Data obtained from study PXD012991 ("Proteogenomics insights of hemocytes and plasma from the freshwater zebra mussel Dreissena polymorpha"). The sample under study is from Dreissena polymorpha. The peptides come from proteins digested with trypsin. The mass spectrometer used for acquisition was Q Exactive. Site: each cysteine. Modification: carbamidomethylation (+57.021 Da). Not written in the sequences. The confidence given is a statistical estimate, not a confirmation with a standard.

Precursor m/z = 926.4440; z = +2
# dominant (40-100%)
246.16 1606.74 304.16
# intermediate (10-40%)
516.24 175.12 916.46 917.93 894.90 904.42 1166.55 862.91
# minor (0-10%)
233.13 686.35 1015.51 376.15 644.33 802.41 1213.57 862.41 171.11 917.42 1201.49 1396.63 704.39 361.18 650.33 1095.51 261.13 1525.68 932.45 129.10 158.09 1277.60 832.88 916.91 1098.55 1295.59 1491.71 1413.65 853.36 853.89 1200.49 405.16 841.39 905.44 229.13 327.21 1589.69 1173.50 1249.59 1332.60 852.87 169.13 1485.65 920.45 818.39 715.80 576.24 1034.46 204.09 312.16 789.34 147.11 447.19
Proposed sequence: VARETEAYNSQIEDAR [99%]
Modified residues: none | Precursor error: -1.3 ppm | Bond coverage: 12 of 15 | Species: Dreissena polymorpha | Measured neutral mass: 1850.873 Da | Stretches of unproven order: V1-A2, S10-Q11, I12-E13
Annotation: {"y_2": 246.16, "b_14": 1606.74, "y_1": 175.12, "precursor-NH3++": 917.93, "y_10": 1166.55, "b_6": 686.35, "b_2": 171.11, "y_12": 1396.63, "y_3": 361.18, "y_9": 1095.51, "y_13": 1525.68, "y_8": 932.45, "y_1-NH3": 158.09, "y_14-NH3++": 832.88, "y_11": 1295.59, "b_13": 1491.71, "y_14++": 841.39, "y_2-NH3": 229.13, "b_3": 327.21, "b_14-NH3": 1589.69, "b_11": 1249.59, "b_8": 920.45, "y_7": 818.39}
Probable co-eluting peptide: M(ox)LDAEDM(ox)VNSAKPDER/2 at m/z 926.90, with b_2 261.13, y_2 304.16, b_3 376.15, b_4 447.19, y_4 516.24, b_5 576.24, y_5 644.33, y_7 802.41, y_8 916.46